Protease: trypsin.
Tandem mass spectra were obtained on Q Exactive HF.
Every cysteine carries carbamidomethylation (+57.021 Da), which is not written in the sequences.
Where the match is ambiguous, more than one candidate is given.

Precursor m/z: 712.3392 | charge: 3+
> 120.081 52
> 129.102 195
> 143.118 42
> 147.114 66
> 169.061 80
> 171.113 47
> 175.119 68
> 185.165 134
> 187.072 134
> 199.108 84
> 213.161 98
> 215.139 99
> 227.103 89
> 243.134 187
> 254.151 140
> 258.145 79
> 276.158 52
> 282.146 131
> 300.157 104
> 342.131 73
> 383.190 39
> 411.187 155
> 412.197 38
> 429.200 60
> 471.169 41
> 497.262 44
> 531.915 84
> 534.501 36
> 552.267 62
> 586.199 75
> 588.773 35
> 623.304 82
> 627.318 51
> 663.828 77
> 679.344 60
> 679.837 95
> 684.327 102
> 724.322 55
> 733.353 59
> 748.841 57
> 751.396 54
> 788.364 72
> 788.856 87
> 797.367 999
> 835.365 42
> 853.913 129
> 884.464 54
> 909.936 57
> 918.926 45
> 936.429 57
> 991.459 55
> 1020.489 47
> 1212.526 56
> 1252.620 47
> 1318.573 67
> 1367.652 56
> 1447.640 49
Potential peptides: {"EGLELPEDEDEKKAFEEK": 0.99}
Formula: C92H143N21O37
Calculated monoisotopic mass: 2133.9954 Da
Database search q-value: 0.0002
Observed mass: 2133.996 Da
Order not shown by the fragments: E1-G2, E9-K12, F15-E16
Peak identities: 147.11 = y1; 276.16 = y2; 552.27 = y4; 623.30 = y5; 751.40 = y6; 1252.62 = y10; 1367.65 = y11; 684.33 = y11^2; 748.84 = y12^2; 797.37 = y13^2; 853.91 = y14^2; 187.07 = b2; 300.16 = b3; 429.20 = b4; 129.10 = y1-18; 258.15 = y2-18; 788.36 = y13-18^2; 788.86 = y13-17^2; 909.94 = y15-17^2; 169.06 = b2-18; 282.15 = b3-18; 411.19 = b4-18; 143.12 = int. GL-28; 171.11 = int. GL; 199.11 = int. PE-28; 215.14 = int. LE-28; 227.10 = int. PE; 243.13 = int. LE; 342.13 = int. PED; 586.20 = int. PEDED; 120.08 = immonium F